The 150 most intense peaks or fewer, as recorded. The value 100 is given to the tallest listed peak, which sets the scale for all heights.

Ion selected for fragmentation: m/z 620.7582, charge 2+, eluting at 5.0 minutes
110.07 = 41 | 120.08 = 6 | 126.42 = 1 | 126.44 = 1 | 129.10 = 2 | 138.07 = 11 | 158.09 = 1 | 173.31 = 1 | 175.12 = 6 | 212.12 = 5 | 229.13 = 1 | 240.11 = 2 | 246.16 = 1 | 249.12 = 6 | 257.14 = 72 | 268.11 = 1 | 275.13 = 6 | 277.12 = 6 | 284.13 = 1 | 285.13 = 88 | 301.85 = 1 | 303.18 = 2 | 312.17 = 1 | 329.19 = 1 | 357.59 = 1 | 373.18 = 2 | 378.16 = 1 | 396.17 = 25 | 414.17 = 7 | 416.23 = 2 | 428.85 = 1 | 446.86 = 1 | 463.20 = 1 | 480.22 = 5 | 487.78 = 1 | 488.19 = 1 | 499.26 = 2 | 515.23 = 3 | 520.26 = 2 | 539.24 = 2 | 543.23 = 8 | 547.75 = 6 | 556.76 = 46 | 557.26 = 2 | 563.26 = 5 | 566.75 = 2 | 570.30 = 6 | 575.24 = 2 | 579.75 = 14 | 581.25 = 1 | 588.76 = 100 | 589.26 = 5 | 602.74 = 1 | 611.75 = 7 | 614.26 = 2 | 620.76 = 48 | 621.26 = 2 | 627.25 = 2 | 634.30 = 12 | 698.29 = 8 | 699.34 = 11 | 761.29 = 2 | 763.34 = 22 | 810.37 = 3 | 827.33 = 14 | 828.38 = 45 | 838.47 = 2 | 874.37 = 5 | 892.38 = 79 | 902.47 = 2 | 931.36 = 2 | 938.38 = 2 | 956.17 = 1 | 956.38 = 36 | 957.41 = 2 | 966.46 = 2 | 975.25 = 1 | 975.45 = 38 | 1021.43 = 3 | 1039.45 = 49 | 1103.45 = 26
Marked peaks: 175.12 (y1); 246.16 (y2); 480.22 (y4); 627.25 (y5); 698.29 (y6); 827.33 (y7); 956.38 (y8); 1103.45 (y9); 285.13 (b2); 414.17 (b3); 543.23 (b4); 614.26 (b5); 761.29 (b6); 158.09 (y1-17); 229.13 (y2-17); 329.19 (y3-64); 416.23 (y4-64); 463.20 (y4-17); 563.26 (y5-64); 634.30 (y6-64); 763.34 (y7-64); 892.38 (y8-64); 938.38 (y8-18); 1039.45 (y9-64); 396.17 (b3-18); 931.36 (b8-64); 257.14 (a2); 515.23 (a4); 588.76 (precursor-64^2); 611.75 (precursor-18^2); 620.76 (precursor^2); 120.08 (Imm-F); 589.26 (precursor-64^2 M+1); 621.26 (precursor^2 M+1)
Peptide candidates:
1. HFEEAM[Oxidation]SM[Oxidation]AR	99%
Elemental formula: C50H77N15O18S2 | Calculated monoisotopic mass: 1239.5012 Da | Error: +0.5 ppm | Organism: Sordaria macrospora | Precursor neutral mass: 1239.502 Da | Order not fixed by the main ion series: S7-M8

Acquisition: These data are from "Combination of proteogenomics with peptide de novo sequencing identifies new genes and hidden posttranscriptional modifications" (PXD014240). The sample is from Sordaria macrospora. Recorded for this sample: strain: R19027 (wild type); genotype: wild type; genome: PRJNA391581; material: mycelium; time: 7 days; medium: BMM liquid medium; method: trypsin digestion, pH 8. Digested with trypsin.